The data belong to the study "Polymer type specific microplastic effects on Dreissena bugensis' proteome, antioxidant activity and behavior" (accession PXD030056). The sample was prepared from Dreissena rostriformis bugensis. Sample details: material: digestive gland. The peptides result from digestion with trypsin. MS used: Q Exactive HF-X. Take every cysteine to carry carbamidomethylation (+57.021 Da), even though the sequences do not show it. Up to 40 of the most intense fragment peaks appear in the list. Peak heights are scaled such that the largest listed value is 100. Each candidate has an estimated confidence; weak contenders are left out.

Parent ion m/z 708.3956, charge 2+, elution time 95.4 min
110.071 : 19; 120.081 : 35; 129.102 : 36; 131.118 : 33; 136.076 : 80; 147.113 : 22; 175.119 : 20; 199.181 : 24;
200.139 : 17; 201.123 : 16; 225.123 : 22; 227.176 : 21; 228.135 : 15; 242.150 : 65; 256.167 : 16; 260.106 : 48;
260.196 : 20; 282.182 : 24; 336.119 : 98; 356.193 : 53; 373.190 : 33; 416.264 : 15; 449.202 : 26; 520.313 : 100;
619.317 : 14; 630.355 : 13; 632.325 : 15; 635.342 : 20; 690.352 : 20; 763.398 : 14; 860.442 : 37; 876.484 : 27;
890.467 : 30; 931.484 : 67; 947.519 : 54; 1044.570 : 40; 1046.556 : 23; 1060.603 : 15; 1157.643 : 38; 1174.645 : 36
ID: LQNIAIQDPYLK 99%
Modified residues: none | Calculated monoisotopic mass: 1414.7820 Da | Mass error: -3.8 ppm | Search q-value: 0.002 | Source protein: Acyl-coenzyme A oxidase (DPMN_183113, A0A9D4DHL7) | Measured neutral mass: 1414.777 Da | Peptide ends: one end was not made by the enzyme | Stretches of unproven order: L1-Q2, P9-Y10
Matched peaks:
mz,ion
129.102,y1-H2O
136.076,imm. Y
147.113,y1
225.123,b2-NH3
242.150,b2
260.196,y2
356.193,b3
520.313,y4
635.342,y5
763.398,y6
876.484,y7
947.519,y8
1060.603,y9
1174.645,y10